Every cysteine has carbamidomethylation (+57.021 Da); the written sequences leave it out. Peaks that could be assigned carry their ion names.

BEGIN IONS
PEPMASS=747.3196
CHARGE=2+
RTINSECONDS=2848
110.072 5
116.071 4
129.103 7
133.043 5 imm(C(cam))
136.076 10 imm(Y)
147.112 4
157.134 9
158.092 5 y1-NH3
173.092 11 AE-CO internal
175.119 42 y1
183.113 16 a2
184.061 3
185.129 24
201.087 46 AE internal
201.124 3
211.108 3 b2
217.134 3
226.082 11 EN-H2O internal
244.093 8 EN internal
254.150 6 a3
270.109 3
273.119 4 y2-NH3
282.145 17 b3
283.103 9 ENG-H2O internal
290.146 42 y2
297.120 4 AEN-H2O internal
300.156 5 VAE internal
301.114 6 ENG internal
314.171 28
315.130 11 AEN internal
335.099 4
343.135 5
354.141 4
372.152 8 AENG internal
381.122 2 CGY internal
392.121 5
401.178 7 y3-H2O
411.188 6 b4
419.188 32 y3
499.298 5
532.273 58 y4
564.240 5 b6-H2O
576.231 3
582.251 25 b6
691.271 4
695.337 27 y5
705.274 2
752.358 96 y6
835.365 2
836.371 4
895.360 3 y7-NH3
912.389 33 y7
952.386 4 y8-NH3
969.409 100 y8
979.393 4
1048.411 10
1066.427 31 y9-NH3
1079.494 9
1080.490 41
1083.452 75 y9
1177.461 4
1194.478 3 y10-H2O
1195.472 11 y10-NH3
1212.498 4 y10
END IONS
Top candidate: [Gln->pyro-Glu]-QVAENGCGYLEDR, 99%
Mods: cyclisation to pyroglutamate on the N-terminus; Elemental formula: C61H92N18O24S; Calculated monoisotopic mass: 1492.6253 Da; Share of listed intensity explained: 80%; Bond coverage: 11 of 12; From protein: Glutamine synthetase (G4V9E4); Species: Schistosoma mansoni; Neutral mass: 1492.625 Da; Stretches of unproven order: Q1-V2

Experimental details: Source species: Schistosoma mansoni. Sample conditions: material: esophageal fragment; time: adult, 45 days after mouse infection. The enzyme used for digestion was trypsin.